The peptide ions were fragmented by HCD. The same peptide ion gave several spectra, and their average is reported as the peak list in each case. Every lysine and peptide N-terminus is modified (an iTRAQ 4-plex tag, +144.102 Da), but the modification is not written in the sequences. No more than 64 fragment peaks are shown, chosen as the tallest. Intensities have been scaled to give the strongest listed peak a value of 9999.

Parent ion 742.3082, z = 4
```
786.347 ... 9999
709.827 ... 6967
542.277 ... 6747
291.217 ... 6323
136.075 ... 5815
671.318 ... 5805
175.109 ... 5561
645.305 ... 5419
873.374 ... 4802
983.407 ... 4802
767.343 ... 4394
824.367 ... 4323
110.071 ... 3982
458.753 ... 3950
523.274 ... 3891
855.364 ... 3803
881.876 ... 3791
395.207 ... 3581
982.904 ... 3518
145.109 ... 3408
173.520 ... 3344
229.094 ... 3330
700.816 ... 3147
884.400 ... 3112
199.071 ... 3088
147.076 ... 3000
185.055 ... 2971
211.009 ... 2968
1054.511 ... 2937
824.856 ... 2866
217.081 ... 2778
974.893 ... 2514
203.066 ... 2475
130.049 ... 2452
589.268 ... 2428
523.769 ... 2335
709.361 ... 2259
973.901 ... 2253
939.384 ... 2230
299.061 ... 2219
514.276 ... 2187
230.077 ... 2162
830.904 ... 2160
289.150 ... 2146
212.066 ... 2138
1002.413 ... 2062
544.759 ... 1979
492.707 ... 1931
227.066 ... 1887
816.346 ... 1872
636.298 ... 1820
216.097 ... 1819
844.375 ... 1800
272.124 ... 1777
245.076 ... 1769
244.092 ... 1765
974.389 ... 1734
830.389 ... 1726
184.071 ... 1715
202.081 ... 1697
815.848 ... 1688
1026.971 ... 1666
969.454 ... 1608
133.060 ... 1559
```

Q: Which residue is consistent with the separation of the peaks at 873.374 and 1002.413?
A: Gap 129.039: glutamate (E), residue mass 129.043.

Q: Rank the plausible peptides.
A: SYFEDSESDDNDEEDEHRNSMK
Confidence in the match: 99%

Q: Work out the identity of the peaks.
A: 110.071 -> imm. H; 136.075 -> imm. Y; 145.109 -> tag ion; 184.071 -> internal NS-H2O; 185.055 -> internal DS-H2O; 199.071 -> internal SE-H2O; 202.081 -> internal NS; 203.066 -> internal DS; 217.081 -> internal SE; 227.066 -> internal ED-H2O; 230.077 -> internal DN; 245.076 -> internal ED; 291.217 -> y1; 395.207 -> b2; 458.753 -> y6^2; 514.276 -> a3; 523.274 -> y7^2; 523.769 -> y7^2 13C; 542.277 -> b3; 636.298 -> y9-H2O^2; 645.305 -> y9^2; 671.318 -> b4; 700.816 -> y10-H2O^2; 709.827 -> y10^2; 767.343 -> y11^2; 786.347 -> b5; 815.848 -> y12-NH3^2; 816.346 -> y12-NH3^2 13C; 824.367 -> y12^2; 824.856 -> y12^2 13C; 855.364 -> b6-H2O; 873.374 -> b6; 881.876 -> y13^2; 939.384 -> y14^2; 973.901 -> y15-H2O^2; 974.389 -> y15-NH3^2; 974.893 -> y15-NH3^2 13C; 982.904 -> y15^2; 983.407 -> y15^2 13C; 1002.413 -> b7

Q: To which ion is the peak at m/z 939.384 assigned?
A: It is y14^2 at m/z 939.384: the last 14 residues (DDNDEEDEHRNSMK), charge 2+.

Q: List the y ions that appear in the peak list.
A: y1, y6, y7, y9, y10, y11, y12, y13, y14 and y15.